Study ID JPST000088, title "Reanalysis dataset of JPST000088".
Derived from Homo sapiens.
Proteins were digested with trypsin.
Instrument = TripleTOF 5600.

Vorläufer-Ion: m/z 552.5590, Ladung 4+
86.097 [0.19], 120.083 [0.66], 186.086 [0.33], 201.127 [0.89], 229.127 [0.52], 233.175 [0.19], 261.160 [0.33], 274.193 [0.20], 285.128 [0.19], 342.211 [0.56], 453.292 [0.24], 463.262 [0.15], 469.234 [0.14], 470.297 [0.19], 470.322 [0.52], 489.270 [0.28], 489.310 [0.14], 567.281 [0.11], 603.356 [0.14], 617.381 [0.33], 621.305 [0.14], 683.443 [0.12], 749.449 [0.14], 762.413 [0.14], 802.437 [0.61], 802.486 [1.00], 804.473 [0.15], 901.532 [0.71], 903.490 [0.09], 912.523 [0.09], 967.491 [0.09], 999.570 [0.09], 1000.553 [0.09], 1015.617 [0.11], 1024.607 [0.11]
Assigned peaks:
y(2) +VR 274.193
y(5) +FPV 617.381
y(8) +VGQ 901.532
b(4) 489.270
a(2) 201.127
imm(L/I) 86.097
imm(F) 120.083
Proposed peptides:
1. DILFLFDGSANLVGQFPVVR	60%
Measured neutral mass: 2206.207 Da